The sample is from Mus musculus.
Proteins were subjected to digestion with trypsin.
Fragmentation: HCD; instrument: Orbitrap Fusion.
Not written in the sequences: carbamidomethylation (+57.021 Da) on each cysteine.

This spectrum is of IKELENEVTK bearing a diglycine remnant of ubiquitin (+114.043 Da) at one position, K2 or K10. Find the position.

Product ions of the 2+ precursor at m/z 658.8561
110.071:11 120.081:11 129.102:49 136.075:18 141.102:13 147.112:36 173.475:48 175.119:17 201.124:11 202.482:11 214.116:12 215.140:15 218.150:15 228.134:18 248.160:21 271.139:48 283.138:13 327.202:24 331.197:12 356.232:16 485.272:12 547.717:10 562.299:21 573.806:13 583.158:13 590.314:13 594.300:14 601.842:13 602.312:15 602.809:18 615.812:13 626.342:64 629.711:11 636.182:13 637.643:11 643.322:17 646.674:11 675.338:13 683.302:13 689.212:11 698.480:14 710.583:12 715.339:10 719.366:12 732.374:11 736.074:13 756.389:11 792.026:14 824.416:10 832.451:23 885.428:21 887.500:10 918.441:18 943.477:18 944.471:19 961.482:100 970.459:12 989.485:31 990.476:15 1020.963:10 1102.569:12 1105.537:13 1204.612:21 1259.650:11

The modification is located at K2, i.e. IK[+114.0429]ELENEVTK. When tested against y_1 at 147.112, y_7 at 832.451 and y_8 at 961.482, the placement at K2 holds and the placement at K10 does not.

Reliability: 99%
Assignments:
y_1-H2O	129.102
y_1	147.112
y_2	248.160
b_2	356.232
b_3	485.272
y_5	590.314
y_9^2	602.312
y_9^2 isotope	602.809
y_6	719.366
b_6-NH3	824.416
y_7	832.451
y_8-H2O	943.477
y_8-NH3	944.471
y_8	961.482